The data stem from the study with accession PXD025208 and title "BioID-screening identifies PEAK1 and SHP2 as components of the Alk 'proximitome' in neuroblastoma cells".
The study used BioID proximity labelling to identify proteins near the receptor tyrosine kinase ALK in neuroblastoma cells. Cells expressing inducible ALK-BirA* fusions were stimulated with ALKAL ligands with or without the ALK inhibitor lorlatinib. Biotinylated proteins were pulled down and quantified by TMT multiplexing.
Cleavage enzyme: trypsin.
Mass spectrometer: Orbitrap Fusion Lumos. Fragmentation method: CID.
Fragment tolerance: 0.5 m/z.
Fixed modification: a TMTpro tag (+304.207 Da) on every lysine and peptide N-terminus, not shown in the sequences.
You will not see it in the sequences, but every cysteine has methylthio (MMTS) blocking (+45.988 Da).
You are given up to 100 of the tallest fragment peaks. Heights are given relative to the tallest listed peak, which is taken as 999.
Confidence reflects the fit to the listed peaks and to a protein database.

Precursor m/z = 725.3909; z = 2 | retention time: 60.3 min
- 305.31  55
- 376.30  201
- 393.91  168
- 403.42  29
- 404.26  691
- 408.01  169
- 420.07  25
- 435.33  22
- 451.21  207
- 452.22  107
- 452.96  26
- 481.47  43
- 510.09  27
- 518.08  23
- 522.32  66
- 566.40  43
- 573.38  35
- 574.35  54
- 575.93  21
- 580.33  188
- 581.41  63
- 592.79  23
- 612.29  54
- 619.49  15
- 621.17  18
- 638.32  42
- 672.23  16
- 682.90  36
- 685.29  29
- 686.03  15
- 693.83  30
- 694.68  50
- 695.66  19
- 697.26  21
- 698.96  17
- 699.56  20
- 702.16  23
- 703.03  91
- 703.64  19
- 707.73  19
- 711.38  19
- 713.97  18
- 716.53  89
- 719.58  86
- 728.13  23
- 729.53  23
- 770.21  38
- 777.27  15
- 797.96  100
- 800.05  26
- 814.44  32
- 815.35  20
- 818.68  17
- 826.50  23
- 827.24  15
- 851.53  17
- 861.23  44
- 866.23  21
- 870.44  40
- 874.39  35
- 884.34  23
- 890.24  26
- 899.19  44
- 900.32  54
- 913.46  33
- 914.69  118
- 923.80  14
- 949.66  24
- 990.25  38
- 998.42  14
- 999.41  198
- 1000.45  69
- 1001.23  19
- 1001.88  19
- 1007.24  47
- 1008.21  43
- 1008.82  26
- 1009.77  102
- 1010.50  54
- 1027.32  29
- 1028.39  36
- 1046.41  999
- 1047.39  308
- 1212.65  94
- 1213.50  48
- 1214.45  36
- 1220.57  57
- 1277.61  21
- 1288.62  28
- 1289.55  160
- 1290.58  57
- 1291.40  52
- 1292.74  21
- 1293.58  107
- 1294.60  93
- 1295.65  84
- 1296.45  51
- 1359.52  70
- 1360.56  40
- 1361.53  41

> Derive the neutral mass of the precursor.
Result 1448.767 Da; calc: (m/z − 1.00728) × 2.

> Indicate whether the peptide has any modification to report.
No, nothing to report.

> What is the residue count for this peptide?
Its length is 7 residues.

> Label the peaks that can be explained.
y1+	451.21
y2+	566.40
y3+	729.53
y6+	1046.41
b1+	404.26
b5+	884.34
b6+	999.41
y6-H2O+	1028.39
a1+	376.30
precursor-H2O++	716.53
b6+ isotope	1000.45
y6+ isotope	1047.39

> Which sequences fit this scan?
  VPCAYDK [confident, 98%]